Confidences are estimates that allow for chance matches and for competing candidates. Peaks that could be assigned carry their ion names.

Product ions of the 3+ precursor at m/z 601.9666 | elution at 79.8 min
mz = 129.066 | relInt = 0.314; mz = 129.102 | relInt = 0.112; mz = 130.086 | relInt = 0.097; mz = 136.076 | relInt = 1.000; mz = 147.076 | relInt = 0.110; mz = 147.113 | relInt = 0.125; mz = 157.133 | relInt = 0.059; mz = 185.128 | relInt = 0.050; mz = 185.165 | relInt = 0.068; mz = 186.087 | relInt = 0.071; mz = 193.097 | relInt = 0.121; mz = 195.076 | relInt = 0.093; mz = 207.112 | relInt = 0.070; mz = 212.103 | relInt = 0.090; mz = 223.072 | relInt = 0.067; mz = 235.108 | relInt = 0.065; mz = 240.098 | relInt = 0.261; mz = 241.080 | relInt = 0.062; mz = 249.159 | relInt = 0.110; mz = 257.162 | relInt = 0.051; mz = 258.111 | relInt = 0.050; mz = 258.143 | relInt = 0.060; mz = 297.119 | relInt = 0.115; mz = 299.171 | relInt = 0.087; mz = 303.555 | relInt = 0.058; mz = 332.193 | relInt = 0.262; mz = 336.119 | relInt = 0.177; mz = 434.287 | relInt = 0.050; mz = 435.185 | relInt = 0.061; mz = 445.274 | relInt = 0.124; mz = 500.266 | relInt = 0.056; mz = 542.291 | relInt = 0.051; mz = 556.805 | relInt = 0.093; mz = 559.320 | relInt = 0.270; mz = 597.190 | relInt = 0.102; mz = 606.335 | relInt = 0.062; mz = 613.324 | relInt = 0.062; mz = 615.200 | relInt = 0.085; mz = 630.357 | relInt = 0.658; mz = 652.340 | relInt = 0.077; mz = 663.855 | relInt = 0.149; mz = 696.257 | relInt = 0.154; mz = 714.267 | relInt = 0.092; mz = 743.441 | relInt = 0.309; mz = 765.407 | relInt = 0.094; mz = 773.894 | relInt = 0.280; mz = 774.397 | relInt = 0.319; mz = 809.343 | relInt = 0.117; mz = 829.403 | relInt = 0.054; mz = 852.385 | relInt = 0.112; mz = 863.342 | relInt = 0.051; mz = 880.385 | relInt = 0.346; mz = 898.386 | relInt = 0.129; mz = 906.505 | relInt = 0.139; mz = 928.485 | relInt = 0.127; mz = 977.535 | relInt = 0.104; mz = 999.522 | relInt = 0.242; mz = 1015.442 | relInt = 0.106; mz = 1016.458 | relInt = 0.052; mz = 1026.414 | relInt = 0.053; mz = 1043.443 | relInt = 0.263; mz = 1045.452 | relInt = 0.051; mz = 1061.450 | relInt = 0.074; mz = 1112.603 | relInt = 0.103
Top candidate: no peptide assigned
Observed mass: 1802.878 Da

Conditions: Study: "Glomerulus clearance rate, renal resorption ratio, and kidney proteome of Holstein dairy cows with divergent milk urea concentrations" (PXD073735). Biological source: Bos taurus. Sample details: strain: German Holstein; material: kidney cortex and medulla; medium: total mixed ration, 15% crude protein. The peptides come from proteins digested with trypsin. The mass spectrometer used for acquisition was Q Exactive HF.